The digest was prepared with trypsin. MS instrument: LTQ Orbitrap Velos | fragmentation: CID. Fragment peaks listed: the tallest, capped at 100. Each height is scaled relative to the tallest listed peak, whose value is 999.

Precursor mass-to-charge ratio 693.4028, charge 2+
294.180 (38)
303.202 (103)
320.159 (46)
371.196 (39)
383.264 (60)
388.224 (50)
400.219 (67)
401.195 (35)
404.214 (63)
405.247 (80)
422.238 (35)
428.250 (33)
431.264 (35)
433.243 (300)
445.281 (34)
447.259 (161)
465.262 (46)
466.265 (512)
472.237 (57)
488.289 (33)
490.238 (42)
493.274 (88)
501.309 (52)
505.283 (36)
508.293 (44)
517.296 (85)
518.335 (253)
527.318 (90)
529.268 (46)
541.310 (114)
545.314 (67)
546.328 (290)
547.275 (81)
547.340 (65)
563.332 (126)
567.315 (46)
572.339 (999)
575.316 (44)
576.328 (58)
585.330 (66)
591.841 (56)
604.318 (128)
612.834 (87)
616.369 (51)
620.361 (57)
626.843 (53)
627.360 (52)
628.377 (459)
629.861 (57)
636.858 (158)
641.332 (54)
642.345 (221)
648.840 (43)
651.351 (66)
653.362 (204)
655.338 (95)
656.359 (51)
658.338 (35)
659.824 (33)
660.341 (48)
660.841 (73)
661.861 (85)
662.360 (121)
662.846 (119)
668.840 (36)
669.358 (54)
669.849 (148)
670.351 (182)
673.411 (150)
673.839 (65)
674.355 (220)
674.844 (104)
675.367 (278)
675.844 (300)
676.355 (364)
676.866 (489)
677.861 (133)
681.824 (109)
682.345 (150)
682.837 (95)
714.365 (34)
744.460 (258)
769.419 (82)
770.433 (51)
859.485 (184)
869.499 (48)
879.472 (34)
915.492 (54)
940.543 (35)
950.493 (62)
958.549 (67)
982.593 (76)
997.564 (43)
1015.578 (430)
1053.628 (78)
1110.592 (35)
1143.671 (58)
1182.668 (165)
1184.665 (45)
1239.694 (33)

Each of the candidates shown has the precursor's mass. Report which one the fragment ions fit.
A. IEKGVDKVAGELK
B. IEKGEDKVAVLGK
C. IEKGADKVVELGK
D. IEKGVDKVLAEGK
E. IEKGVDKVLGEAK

D
Number of matched b and y ions: 19 for A, 11 for B, 12 for C, 21 for D and 19 for E.

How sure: 0.99
Fragment assignments: 400.219 -> int. KGVD | 404.214 -> y4 | 428.250 -> b4 | 508.293 -> y10++ | 517.296 -> y5 | 527.318 -> b5 | 563.332 -> y11-H2O++ | 572.339 -> y11++ | 591.841 -> b11++ | 616.369 -> y6 | 636.858 -> y12++ | 642.345 -> b6 | 744.460 -> y7 | 770.433 -> b7 | 859.485 -> y8 | 869.499 -> b8 | 940.543 -> y9-H2O | 958.549 -> y9 | 982.593 -> b9 | 997.564 -> y10-H2O | 1015.578 -> y10 | 1053.628 -> b10 | 1143.671 -> y11 | 1182.668 -> b11 | 1239.694 -> b12